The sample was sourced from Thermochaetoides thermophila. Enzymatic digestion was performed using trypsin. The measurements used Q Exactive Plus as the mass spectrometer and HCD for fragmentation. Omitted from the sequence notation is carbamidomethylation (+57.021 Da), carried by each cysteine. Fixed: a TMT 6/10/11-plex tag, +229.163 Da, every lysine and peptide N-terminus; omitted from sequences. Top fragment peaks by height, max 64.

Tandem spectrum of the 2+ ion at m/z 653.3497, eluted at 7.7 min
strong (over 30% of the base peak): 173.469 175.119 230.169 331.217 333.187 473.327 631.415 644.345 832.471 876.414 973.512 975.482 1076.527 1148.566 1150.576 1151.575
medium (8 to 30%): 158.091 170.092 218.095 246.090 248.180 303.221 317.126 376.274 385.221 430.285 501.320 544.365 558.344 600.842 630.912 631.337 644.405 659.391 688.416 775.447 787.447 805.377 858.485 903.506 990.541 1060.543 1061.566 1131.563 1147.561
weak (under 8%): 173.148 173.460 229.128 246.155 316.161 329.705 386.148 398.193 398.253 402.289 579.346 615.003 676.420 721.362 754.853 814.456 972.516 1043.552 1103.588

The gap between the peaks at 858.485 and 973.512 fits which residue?
The gap comes to 115.027. The residue that fits is aspartate (D), residue mass 115.027.

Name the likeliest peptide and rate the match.
TVAGTQADSAR - 99%

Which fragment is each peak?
{"y1 +R": 175.119, "y2 +A": 246.155, "y3 +S": 333.187, "y8": 805.377, "y9 +A": 876.414, "y10 +V": 975.482, "b1 +T": 331.217, "b2 +V": 430.285, "b3 +A": 501.320, "b4 +G": 558.344, "b5 +T": 659.391, "b6 +Q": 787.447, "b7 +A": 858.485, "b8 +D": 973.512, "b9 +S": 1060.543, "y1-17": 158.091, "y2-17": 229.128, "y3-17": 316.161, "a1": 303.221, "a2": 402.289, "a3": 473.327, "p-18(2+)": 644.345, "cleaved tag": 230.169}

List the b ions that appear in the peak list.
b1, b2, b3, b4, b5, b6, b7, b8 and b9.

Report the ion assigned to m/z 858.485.
That peak, m/z 858.485, is b7: the first 7 residues (TVAGTQA), charge 1+.

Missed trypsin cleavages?
None present.

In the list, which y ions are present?
y1, y2, y3, y8, y9 and y10.